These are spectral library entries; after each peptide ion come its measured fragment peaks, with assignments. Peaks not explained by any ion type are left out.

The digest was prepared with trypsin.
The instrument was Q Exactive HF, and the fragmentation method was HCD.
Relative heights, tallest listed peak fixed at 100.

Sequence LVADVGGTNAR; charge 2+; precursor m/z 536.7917
143.117 | 1 int(VA-CO)
171.112 | 2 int(VA)
175.118 | 6 y1
185.164 | 76 a2
187.070 | 2 int(AD)
187.107 | 3 int(DV-CO)
213.159 | 50 b2
215.101 | 1 int(DV)
246.154 | 2 y2
284.195 | 5 b3
286.138 | 12 int(VAD)
337.681 | 3 y7++
371.227 | 2 a4
385.206 | 2 int(VADV)
399.221 | 16 b4
470.295 | 3 a5
498.290 | 1 b5
518.266 | 10 y5
575.287 | 76 y6
674.354 | 42 y7
789.381 | 31 y8
842.409 | 3 y9-H2O
843.394 | 3 y9-NH3
860.418 | 100 y9
959.485 | 5 y10
Match confidence: 0.99